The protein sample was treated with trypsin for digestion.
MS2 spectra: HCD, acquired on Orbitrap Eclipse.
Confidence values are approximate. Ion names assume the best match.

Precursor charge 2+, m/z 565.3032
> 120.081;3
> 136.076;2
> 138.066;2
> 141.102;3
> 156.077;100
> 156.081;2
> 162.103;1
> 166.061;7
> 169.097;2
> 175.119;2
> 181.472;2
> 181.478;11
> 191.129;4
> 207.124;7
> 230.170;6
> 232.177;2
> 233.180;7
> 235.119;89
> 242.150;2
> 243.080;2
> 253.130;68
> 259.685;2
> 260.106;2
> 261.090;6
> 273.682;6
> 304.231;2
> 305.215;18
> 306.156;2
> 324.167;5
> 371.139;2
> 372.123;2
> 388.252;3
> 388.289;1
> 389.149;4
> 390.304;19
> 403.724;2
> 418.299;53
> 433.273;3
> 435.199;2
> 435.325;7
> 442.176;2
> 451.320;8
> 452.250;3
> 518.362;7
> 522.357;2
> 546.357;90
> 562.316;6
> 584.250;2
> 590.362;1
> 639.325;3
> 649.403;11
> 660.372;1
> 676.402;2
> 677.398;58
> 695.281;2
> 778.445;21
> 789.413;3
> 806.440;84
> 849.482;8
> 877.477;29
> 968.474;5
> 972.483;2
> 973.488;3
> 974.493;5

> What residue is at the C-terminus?
Histidine (H)

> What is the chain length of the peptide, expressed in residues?
7 amino acid residues.

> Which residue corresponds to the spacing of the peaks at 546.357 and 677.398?
The residue matching the gap of 131.041 is methionine (M), residue mass 131.040.

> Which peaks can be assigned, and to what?
y1 +H 156.077, y2 +P 253.130, y3 +A 324.167, y5 +ME 584.250, b1 +(+304.21)-L 418.299, b2 +Q 546.357, b3 +M 677.398, b4 +E 806.440, b5 +A 877.477, y1-H2O 138.066, y2-H2O 235.119, y3-H2O 306.156, y4-H2O 435.199, y6-NH3 695.281, b3-NH3 660.372, b4-NH3 789.413, a1 390.304, a2 518.362, a3 649.403, a4 778.445, a5 849.482, AP-CO internal 141.102, AP internal 169.097, ME-H2O internal 243.080, QM internal 260.106, ME internal 261.090, QME-H2O internal 371.139, QME internal 389.149, intact tag 305.215

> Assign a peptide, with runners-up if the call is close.
(+304.21)-LQMEAPH
Reliability: 99%
Lower-ranked matches: -

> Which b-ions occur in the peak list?
b1, b2, b3, b4 and b5.